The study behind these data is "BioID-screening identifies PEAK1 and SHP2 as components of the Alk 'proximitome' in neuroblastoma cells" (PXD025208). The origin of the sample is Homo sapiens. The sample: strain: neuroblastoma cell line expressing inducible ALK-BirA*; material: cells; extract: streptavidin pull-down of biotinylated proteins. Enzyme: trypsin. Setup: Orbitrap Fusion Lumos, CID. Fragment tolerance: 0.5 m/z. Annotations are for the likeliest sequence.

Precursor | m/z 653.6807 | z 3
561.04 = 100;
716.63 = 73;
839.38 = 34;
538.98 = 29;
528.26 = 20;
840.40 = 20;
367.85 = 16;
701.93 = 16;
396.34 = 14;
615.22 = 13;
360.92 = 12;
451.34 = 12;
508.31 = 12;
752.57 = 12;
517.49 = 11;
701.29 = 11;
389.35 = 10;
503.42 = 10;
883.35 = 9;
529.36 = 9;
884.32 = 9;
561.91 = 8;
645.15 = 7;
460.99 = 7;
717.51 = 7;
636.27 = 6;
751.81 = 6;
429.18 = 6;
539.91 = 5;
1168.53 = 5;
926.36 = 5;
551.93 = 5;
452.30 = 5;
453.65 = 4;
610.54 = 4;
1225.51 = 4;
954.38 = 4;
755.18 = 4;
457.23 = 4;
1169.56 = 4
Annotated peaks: y1 +K[TMTpro] (451.34), y2 +G (508.31), y4^2+ +PE (367.85), y5^2+ +G (396.34), y6^2+ +E (460.99), y7^2+ +L (517.49), y8^2+ +S (561.04), y9^2+ +V (610.54), y11^2+ +PD (716.63), y12^2+ +A (751.81), b4 (457.23), b5 +A (528.26), b8 +PDV (839.38), b9 +S (926.36), b11 +LE (1168.53), b12 +G (1225.51), b15^2+ +PEG (755.18), y8-H2O^2+ (551.93), a4 (429.18), y1 isotope (452.30), b5 isotope (529.36), b8 isotope (840.40), b11 isotope (1169.56)
Peptide: VDIEAPDVSLEGPEGK[TMTpro]
Match probability: 0.99
Elemental formula: C79[13C]7H140N18[15N]2O31; Monoisotopic mass: 1958.0169 Da; Precursor error: +1.7 ppm; Explained intensity: 69%; Cleavages seen: 10 of 15; Organism: Homo sapiens; Observed mass: 1958.020 Da; Residues the ladder does not order: V1-E4, P6-D7, P13-E14